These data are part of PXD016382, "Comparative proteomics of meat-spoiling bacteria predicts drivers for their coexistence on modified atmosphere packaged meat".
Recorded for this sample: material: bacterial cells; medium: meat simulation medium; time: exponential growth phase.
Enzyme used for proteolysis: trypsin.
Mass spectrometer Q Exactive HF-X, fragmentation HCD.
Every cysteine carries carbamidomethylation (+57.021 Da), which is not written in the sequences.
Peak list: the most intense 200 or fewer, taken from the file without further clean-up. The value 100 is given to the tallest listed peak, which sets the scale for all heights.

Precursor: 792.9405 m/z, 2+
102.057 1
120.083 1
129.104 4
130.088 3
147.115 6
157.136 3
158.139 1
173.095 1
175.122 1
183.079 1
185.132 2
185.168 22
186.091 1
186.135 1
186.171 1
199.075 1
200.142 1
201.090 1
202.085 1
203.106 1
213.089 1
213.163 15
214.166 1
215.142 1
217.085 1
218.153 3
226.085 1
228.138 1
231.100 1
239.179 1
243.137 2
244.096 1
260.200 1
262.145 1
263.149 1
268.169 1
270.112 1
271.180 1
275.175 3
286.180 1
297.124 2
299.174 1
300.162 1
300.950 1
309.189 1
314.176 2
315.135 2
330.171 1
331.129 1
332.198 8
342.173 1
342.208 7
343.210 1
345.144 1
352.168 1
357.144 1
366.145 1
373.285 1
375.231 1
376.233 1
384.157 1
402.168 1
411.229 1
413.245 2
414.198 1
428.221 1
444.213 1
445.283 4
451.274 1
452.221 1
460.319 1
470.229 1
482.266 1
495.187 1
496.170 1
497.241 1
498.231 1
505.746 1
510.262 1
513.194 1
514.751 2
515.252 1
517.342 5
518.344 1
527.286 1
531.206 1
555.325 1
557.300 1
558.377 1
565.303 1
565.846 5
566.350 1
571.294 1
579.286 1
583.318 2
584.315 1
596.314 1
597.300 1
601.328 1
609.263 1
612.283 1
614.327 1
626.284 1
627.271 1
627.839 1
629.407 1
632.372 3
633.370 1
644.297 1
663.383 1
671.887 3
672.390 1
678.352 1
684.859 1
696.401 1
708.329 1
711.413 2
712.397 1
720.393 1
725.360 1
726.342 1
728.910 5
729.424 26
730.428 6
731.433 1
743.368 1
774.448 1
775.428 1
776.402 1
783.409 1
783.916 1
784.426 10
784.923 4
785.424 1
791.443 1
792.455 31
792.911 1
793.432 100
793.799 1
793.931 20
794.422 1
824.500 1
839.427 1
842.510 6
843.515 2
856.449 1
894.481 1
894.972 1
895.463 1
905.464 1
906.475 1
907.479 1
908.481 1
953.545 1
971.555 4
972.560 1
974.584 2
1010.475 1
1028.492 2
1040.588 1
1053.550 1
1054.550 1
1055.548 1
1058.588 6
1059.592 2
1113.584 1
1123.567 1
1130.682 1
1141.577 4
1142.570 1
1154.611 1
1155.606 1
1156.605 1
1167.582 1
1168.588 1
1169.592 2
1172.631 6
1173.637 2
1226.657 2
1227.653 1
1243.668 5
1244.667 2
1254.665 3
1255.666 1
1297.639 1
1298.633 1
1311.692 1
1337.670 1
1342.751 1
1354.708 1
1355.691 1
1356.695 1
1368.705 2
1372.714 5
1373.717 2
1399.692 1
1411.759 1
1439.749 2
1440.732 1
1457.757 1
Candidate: VIEANSELPN(deam)GSLIK - 0.99
Chemical formula: C69H117N17O25
Calculated monoisotopic mass: 1583.8407 Da
Mass error: +16.3 ppm
Explained intensity: 42%
Backbone bonds with an ion: 13 of 14
Measured neutral mass: 1583.866 Da
Order not fixed by the main ion series: V1-I2
Marked peaks: y7 at 729.424 | a2 at 185.168 | b2 at 213.163 | parent-NH3 2+ at 784.426 | b3 at 342.208 | y1 at 147.115 | y7 iso1 at 730.428 | y8 at 842.510 | y11 at 1172.631 | y10 at 1058.588 | y12 at 1243.668 | y5 at 517.342 | y13 at 1372.714 | y1-H2O at 129.104 | parent-NH3 2+ iso1 at 784.923 | y9 at 971.555 | y6 at 632.372 | y1-NH3 at 130.088 | IE internal at 243.137 | y11 iso1 at 1173.637 | b4 at 413.245 | PN(deam)GSLI internal at 583.318 | y13 iso1 at 1373.717 | y10 iso1 at 1059.592 | y12 iso1 at 1244.667 | y7-H2O at 711.413 | EAN-H2O internal at 297.124 | EAN internal at 315.135 | y8 iso1 at 843.515 | IEA internal at 314.176 | y13-NH3 at 1355.691 | a2 iso1 at 186.171 | PN(deam)GSL internal at 470.229 | b2 iso1 at 214.166 | y11-NH3 at 1155.606 | b7-NH3 at 726.342 | y9 iso1 at 972.560 | y2 at 260.200 | b5 at 527.286 | b6 at 614.327 | b7 at 743.368 | EA internal at 201.090 | y4 at 460.319 | EANS internal at 402.168 | y13-H2O at 1354.708 | NS internal at 202.085 | IE-CO internal at 215.142 | y9-H2O at 953.545 | y5 iso1 at 518.344 | EA-H2O internal at 183.079 | b8-NH3 at 839.427 | NSE internal at 331.129 | b3 iso1 at 343.210 | imm E at 102.057 | PN(deam) internal at 213.089 | y3 at 373.285 | SE-H2O internal at 199.075 | b7-H2O at 725.360 | b6-NH3 at 597.300 | y13-NH3 iso1 at 1356.695 | parent-NH3 2+ iso2 at 785.424 | AN internal at 186.091 | b6-H2O at 596.314 | PN(deam)GS internal at 357.144 | b5-NH3 at 510.262 | b8 at 856.449 | EA-CO internal at 173.095 | y6 iso1 at 633.370 | y11-NH3 iso1 at 1156.605 | PN(deam)G internal at 270.112 | IEAN internal at 428.221 | NSEL internal at 444.213 | SEL internal at 330.171 | y8-H2O at 824.500 | y13-NH3 2+ at 678.352 | y11-H2O at 1154.611 | y7 iso2 at 731.433 | SE internal at 217.085 | y7-NH3 at 712.397